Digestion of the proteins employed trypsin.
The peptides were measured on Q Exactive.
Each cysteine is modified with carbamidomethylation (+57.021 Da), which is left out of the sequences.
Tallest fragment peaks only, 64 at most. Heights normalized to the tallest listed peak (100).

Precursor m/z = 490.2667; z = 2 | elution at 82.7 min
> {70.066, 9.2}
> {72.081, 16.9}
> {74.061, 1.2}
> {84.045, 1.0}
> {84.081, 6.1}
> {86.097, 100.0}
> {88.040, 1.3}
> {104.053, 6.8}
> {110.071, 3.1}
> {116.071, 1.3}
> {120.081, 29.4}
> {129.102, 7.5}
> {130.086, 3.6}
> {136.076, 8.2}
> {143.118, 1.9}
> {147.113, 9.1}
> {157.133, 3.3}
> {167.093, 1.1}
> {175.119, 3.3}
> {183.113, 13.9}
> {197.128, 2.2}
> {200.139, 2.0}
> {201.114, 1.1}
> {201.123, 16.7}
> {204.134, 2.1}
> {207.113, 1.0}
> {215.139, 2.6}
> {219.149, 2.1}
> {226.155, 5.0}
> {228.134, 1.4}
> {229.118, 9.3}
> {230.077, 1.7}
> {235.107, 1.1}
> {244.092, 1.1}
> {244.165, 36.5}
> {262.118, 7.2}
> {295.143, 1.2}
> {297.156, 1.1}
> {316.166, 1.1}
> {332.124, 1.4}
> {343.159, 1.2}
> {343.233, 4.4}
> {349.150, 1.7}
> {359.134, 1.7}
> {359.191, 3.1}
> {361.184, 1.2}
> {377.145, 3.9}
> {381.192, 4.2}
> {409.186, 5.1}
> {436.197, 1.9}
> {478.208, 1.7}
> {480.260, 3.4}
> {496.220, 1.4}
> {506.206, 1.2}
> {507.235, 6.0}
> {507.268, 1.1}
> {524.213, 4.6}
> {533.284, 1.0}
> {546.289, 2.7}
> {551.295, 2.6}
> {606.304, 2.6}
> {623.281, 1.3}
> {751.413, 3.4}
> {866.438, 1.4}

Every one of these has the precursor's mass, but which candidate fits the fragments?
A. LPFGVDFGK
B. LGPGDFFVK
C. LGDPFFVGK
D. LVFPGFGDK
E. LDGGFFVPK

E. b and y ion matches: 3 for A, 2 for B, 3 for C, 2 for D and 7 for E.

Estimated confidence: 99%
Labelled peaks: immonium P 70.07, immonium V 72.08, immonium K-NH3 84.08, immonium L/I 86.10, immonium D 88.04, immonium F 120.08, y1-H2O 129.10, y1-NH3 130.09, y1 147.11, VP internal 197.13, a2 201.12, y2-H2O 226.16, b2 229.12, DGG internal 230.08, y2 244.17, GGF internal 262.12, FF internal 295.14, b4 343.16, y3 343.23, DGGF internal 377.15, GGFF internal 409.19, y7 751.41, y8 866.44